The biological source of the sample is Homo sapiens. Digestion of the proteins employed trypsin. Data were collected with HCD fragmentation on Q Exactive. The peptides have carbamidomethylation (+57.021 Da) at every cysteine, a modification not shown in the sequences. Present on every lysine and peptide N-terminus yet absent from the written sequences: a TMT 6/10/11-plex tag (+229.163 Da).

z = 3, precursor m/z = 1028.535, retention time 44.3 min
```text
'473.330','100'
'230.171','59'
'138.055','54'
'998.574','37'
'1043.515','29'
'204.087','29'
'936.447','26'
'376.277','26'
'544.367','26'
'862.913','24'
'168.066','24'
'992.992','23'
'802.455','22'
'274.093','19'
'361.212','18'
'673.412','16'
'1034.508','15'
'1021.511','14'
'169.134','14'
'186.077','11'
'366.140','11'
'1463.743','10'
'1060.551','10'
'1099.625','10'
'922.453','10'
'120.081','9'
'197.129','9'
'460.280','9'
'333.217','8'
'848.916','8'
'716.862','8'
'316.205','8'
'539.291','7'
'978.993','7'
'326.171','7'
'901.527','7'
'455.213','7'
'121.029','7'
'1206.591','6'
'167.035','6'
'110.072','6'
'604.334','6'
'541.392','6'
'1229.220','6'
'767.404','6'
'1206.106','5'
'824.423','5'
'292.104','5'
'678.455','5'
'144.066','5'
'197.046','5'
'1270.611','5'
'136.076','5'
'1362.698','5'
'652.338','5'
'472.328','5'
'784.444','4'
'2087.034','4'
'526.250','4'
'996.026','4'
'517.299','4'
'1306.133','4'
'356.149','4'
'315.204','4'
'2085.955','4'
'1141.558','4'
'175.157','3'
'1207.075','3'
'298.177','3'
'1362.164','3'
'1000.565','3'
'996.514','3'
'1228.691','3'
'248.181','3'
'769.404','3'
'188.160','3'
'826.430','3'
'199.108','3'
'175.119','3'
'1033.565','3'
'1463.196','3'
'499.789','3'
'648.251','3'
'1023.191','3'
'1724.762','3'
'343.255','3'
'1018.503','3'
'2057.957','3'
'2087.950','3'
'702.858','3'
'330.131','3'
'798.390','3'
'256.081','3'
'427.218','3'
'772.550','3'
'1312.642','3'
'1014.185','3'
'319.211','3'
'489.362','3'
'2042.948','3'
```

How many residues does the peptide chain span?
23 residues long.

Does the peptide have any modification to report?
No modifications to list.

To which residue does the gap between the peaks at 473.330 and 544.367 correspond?
Spacing 71.037 -> alanine (A), residue mass 71.037.

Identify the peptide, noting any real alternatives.
MVGSYGPRPEEYEFLTPVEEAPK
Confidence: confident

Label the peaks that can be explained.
- 120.081: imm. F
- 136.076: imm. Y
- 169.134: internal PV-CO
- 197.129: internal PV
- 199.108: internal TP
- 230.171: whole tag
- 298.177: internal TPV
- 326.171: internal PVE
- 330.131: internal EEA
- 333.217: a1
- 361.212: b1
- 376.277: y1
- 427.218: internal TPVE
- 455.213: internal PVEE
- 460.280: b2
- 473.330: y2
- 499.789: y7²⁺
- 517.299: b3
- 526.250: internal PVEEA
- 539.291: b8²⁺
- 544.367: y3
- 604.334: b4
- 648.251: internal PEEYE
- 652.338: b10²⁺
- 673.412: y4
- 716.862: b11²⁺
- 767.404: b5
- 784.444: y5-H2O
- 798.390: b12²⁺
- 802.455: y5
- 824.423: b6
- 862.913: b13²⁺
- 901.527: y6
- 936.447: b14²⁺
- 992.992: b15²⁺
- 998.574: y7
- 1034.508: b16-H2O²⁺
- 1043.515: b16²⁺
- 1060.551: b8-NH3
- 1099.625: y8
- 1141.558: b18²⁺
- 1206.106: b19²⁺
- 1270.611: b20²⁺
- 1306.133: b21²⁺
- 1312.642: y21²⁺

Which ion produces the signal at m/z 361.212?
What appears at m/z 361.212 is b1, namely the first residue (M), charge 1+.

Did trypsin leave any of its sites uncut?
Zero.